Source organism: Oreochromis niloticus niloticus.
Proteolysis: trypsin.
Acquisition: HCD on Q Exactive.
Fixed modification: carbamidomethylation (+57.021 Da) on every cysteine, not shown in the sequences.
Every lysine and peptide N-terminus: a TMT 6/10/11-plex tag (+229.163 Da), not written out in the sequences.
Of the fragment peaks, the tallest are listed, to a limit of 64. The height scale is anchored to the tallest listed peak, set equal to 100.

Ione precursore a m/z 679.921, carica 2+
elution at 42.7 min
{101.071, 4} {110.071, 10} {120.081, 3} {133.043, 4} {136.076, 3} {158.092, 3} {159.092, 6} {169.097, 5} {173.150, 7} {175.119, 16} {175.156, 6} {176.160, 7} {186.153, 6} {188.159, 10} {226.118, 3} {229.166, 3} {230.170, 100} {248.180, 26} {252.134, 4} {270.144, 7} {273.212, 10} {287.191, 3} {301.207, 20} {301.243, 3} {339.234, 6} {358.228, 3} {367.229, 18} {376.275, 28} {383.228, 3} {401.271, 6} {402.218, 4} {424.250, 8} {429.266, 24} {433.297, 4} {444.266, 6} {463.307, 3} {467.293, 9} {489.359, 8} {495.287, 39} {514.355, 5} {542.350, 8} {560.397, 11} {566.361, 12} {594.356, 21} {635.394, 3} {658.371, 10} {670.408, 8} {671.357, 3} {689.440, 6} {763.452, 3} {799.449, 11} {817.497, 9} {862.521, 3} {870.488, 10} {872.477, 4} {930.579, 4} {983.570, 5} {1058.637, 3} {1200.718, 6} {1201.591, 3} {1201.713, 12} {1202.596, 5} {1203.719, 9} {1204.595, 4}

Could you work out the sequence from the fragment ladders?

Given a precursor m/z of 679.921 and a charge of 2+, the neutral mass equals 1357.827 Da.

We read the y series from the C-terminus, starting from water plus a proton (19.018):
y1 376.275: +357.257 = K(+229.16)
y2 489.359: +113.084 = L/I
y3 560.397: +71.038 = A
y4 689.440: +129.043 = E
y5 817.497: +128.057 = Q
y6 930.579: +113.082 = L/I
y7 1058.637: +128.058 = Q
Last y -> MH+ (whole peptide): 300.20 = A with the terminal +229.16

Start at 1.007 (a proton) and follow the b series from the N-terminus:
b1 301.207: +300.200 = A with the terminal +229.16
b2 429.266: +128.059 = Q
b3 542.350: +113.084 = L/I
b4 670.408: +128.058 = Q
b5 799.449: +129.041 = E
b6 870.488: +71.039 = A
b7 983.570: +113.082 = L/I
Subtract the last b ion from the whole peptide (MH+, less water): 357.25 = K(+229.16)

The peptide that matches is AQIQEAIK, with a calculated mass of 1357.833 Da. The masses do not tell L from I, so that choice is not read from the ladders.

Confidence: confident, 99%
Annotated peaks: 376.275 is y1 | 489.359 is y2 | 560.397 is y3 | 689.440 is y4 | 817.497 is y5 | 930.579 is y6 | 1058.637 is y7 | 301.207 is b1 | 429.266 is b2 | 542.350 is b3 | 670.408 is b4 | 799.449 is b5 | 870.488 is b6 | 983.570 is b7 | 273.212 is a1 | 401.271 is a2 | 514.355 is a3 | 101.071 is imm. Q | 230.170 is intact tag